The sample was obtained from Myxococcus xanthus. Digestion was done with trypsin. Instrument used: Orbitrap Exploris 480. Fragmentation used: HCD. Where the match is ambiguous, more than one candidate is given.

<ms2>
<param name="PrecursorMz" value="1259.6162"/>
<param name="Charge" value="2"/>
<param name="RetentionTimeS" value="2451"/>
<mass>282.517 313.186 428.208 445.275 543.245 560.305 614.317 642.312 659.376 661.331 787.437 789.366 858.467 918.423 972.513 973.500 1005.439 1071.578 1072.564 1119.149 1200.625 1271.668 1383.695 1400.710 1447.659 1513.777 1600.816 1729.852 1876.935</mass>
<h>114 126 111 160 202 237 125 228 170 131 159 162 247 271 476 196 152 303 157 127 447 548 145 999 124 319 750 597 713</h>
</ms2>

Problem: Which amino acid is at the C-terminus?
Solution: It is lysine (K).

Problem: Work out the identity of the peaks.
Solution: {"445.275": "y4", "560.305": "y5 +D", "659.376": "y6 +V", "787.437": "y7 +Q", "858.467": "y8 +A", "972.513": "y9 +N", "1071.578": "y10 +V", "1200.625": "y11 +E", "1271.668": "y12 +A", "1400.710": "y13 +E", "1513.777": "y14 +I", "1600.816": "y15 +S", "1729.852": "y16 +E", "1876.935": "y17 +F", "313.186": "b3 +LAQ", "428.208": "b4 +D", "543.245": "b5 +D", "642.312": "b6 +V", "789.366": "b7 +F", "918.423": "b8 +E", "1005.439": "b9 +S", "1447.659": "b13", "1383.695": "y13-17", "614.317": "a6"}

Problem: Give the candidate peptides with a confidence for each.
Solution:
  LAQDDVFESIEAEVNAQVDQAVK [99%]

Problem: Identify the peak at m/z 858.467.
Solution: m/z: 858.467 | Ion: y8 | Description: the last 8 residues (AQVDQAVK), charge 1+

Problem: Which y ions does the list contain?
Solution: y4, y5, y6, y7, y8, y9, y10, y11, y12, y13, y14, y15, y16 and y17.